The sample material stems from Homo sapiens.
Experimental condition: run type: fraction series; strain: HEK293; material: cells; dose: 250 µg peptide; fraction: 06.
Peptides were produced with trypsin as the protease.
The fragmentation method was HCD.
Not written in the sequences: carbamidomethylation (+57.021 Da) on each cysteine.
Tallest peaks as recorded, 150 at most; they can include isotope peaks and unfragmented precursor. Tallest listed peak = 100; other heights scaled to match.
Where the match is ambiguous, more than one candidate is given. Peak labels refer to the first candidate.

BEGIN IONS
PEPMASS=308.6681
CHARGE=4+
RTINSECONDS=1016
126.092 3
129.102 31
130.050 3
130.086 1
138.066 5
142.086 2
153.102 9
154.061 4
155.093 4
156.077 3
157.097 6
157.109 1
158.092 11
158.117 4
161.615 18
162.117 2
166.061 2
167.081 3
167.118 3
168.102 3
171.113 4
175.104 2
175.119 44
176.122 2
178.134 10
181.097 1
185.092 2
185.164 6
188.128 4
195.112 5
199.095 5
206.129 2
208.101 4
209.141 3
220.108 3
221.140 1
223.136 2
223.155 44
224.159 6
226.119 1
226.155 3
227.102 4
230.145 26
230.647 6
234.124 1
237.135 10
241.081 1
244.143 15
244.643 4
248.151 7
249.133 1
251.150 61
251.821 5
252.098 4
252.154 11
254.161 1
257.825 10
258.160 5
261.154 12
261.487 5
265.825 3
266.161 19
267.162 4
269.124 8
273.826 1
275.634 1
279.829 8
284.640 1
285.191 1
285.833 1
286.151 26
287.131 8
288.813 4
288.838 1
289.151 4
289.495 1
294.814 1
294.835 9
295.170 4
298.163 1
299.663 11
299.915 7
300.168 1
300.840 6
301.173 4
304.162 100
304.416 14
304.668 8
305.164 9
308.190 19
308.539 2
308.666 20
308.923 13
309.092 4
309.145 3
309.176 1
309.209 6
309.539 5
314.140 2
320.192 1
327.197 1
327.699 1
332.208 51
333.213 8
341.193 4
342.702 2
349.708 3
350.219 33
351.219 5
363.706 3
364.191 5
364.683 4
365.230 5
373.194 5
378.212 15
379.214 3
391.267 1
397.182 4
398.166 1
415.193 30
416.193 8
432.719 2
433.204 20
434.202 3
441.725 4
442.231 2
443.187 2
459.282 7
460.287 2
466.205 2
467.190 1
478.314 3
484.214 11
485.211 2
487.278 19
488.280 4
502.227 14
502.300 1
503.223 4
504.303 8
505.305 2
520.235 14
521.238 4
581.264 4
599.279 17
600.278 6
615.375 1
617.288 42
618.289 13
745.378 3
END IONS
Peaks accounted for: [(175.119, "y1 +R"), (304.162, "y2 +E"), (433.204, "y3 +E"), (520.235, "y4 +S"), (617.288, "y5 +P"), (745.378, "y6 +K"), (373.194, "y6^2"), (249.133, "y6^3"), (441.725, "y7^2 +H"), (251.150, "b2 +HL"), (350.219, "b3 +V"), (487.278, "b4 +H"), (244.143, "b4^2"), (615.375, "b5 +K"), (157.109, "y1-H2O"), (158.092, "y1-NH3"), (286.151, "y2-H2O"), (415.193, "y3-H2O"), (208.101, "y3-H2O^2"), (502.227, "y4-H2O"), (599.279, "y5-H2O"), (364.191, "y6-H2O^2"), (364.683, "y6-NH3^2"), (432.719, "y7-H2O^2"), (332.208, "b3-H2O"), (223.155, "a2"), (459.282, "a4"), (157.097, "int(PS-CO)"), (167.081, "int(PS-H2O)"), (185.092, "int(PS)"), (209.141, "int(VH-CO)"), (226.155, "int(KP)"), (237.135, "int(VH)"), (266.161, "int(HK)"), (365.230, "int(VHK)"), (442.231, "int(KPSE)"), (478.314, "int(LVHK)"), (176.122, "y1 13C"), (224.159, "a2 13C"), (244.643, "b4^2 13C"), (252.154, "b2 13C"), (267.162, "int(HK) 13C"), (305.164, "y2 13C"), (333.213, "b3-H2O 13C"), (351.219, "b3 13C"), (416.193, "y3-H2O 13C"), (460.287, "a4 13C"), (488.280, "b4 13C"), (521.238, "y4 13C"), (600.278, "y5-H2O 13C"), (618.289, "y5 13C")]
Best hit: HLVHKPSEER
Confidence in the match: 99%
Molecular formula: C53H86N18O16
Error: -2.9 ppm
Share of listed intensity explained: 59%
Bonds covered: 8 of 9
Protein: Ribonucleoside-diphosphate reductase subunit M2 (RRM2, P31350)
Location: 279-288